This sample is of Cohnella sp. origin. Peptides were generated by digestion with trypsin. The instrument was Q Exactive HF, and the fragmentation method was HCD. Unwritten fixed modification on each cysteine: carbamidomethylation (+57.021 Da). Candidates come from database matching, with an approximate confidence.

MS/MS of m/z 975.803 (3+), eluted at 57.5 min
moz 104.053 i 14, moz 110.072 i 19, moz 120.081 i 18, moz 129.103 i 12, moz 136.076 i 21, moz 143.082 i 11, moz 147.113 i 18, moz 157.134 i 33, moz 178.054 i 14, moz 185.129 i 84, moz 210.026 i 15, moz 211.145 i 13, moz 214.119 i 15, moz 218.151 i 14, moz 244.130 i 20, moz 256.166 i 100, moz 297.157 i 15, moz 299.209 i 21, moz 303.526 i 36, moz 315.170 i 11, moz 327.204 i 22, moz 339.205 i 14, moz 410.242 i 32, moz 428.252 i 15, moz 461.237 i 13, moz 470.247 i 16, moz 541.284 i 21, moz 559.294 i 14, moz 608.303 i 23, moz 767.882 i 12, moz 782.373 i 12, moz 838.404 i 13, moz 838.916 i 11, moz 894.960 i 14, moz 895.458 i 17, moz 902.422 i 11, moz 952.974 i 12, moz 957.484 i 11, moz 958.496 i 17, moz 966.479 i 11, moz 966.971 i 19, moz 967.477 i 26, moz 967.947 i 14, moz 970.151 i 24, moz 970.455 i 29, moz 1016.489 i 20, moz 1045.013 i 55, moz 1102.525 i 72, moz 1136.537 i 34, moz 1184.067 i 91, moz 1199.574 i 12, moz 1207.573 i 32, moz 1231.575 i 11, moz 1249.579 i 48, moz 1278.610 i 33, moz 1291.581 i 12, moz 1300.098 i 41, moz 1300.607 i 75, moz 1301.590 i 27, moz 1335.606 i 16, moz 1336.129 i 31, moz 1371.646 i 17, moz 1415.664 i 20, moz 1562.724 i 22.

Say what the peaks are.
y1 = 147.113, y2 = 218.151, y4 = 461.237, y5 = 608.303, y12 = 1136.537, y13 = 1207.573, y14 = 1278.610, y15 = 1415.664, y16 = 1562.724, y17²⁺ = 838.404, y18²⁺ = 894.960, y21²⁺ = 1016.489, y22²⁺ = 1045.013, y23²⁺ = 1102.525, y24²⁺ = 1184.067, y25²⁺ = 1249.579, y26²⁺ = 1300.098, y27²⁺ = 1335.606, b2 = 185.129, b3 = 256.166, b4 = 327.204, b5 = 428.252, b6 = 559.294, y1-H2O = 129.103, y26-NH3²⁺ = 1291.581, b5-H2O = 410.242, b6-H2O = 541.284, a2 = 157.134, a4 = 299.209, internal AA = 143.082, internal AAA = 214.119, internal AAT = 244.130, internal AAAT = 315.170, imm(M) = 104.053, imm(H) = 110.072, imm(F) = 120.081, imm(Y) = 136.076, y18²⁺ 13C = 895.458, y26²⁺ 13C = 1300.607

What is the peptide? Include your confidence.
1. LAAATMYDGGADIIFHAAGGSGNGVFNEAK: secure

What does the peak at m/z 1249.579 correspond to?
What appears at m/z 1249.579 is y25²⁺, namely the last 25 residues (MYDGGADIIFHAAGGSGNGVFNEAK), charge 2+.

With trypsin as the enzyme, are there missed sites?
Missed cleavages: none.